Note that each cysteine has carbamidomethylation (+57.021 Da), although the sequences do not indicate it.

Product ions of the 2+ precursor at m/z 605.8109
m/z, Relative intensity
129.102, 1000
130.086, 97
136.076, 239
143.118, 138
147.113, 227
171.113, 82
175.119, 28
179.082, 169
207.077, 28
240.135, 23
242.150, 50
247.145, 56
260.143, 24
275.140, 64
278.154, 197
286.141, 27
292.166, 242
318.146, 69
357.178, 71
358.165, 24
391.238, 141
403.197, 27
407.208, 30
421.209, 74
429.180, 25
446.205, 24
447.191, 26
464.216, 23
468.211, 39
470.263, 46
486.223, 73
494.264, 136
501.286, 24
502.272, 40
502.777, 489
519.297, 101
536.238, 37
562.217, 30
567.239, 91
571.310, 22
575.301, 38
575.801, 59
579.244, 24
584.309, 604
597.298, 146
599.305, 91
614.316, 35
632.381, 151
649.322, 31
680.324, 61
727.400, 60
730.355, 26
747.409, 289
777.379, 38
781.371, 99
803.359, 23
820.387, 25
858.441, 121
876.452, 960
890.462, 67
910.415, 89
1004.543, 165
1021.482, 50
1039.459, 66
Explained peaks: 147.113 [y1], 278.154 [y2], 391.238 [y3], 519.297 [y4], 632.381 [y5], 747.409 [y6], 876.452 [y7], 1004.543 [y8], 502.777 [y8^2], 207.077 [b1], 464.216 [b3], 579.244 [b4], 820.387 [b6], 129.102 [y1-18], 130.086 [y1-17], 260.143 [y2-18], 501.286 [y4-18], 502.272 [y4-17], 858.441 [y7-18], 494.264 [y8-17^2], 318.146 [b2-17], 446.205 [b3-18], 447.191 [b3-17], 562.217 [b4-17], 803.359 [b6-17], 179.082 [a1], 597.298 [prec-17^2], 242.150 [int IQ], 357.178 [int DIQ], 358.165 [int EDI], 470.263 [int DIQL], 486.223 [int EDIQ], 136.076 [imm Y]
Candidate peptides: {"(+43.01)-YKEDIQLMK": 0.85}
Mods: carbamylation on the N-terminus; Formula: C53H87N13O17S; Error: +0.7 ppm; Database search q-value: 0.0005; Neutral mass: 1209.607 Da

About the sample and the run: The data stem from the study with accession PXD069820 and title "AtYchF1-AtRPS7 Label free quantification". Organism: Arabidopsis thaliana. Total protein from 11-day-old whole seedlings, chloroform-methanol precipitation, urea lysis, DTT/iodoacetamide, overnight tryptic digestion, C18 desalting; label-free LC-MS/MS on an Orbitrap Fusion Lumos. Conditions of this sample: material: whole seedlings; time: 11 days old. Digested with trypsin. The instrument was Orbitrap Fusion Lumos, and the fragmentation method was HCD.